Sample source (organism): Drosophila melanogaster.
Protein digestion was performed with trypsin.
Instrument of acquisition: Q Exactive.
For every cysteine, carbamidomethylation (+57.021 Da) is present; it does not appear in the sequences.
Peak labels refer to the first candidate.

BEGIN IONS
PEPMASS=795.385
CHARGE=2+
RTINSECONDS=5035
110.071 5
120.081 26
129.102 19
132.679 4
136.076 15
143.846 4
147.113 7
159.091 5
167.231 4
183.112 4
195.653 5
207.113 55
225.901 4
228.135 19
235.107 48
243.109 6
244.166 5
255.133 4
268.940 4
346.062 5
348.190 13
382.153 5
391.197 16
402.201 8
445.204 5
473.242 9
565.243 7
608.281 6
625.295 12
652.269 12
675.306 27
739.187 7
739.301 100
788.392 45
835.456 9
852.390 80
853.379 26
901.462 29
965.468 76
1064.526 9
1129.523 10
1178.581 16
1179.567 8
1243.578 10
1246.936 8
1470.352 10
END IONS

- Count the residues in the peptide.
  Residue count: 13.

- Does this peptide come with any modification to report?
  Yes, namely oxidation on M11.

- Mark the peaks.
  120.081: immonium F, 136.076: immonium Y, 207.113: a2, 228.135: LN internal, 235.107: b2, 348.190: b3, 391.197: LNY internal, 445.204: b4-NH3, 565.243: y4, 625.295: b5, 652.269: y5, 675.306: y6-CH4SO, 739.301: y6, 852.390: y7, 965.468: y8, 1064.526: y9-CH4SO, 1178.581: y10-CH4SO

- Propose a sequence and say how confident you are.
  #1 SFLNYLLSSNM(+15.99)ER: firm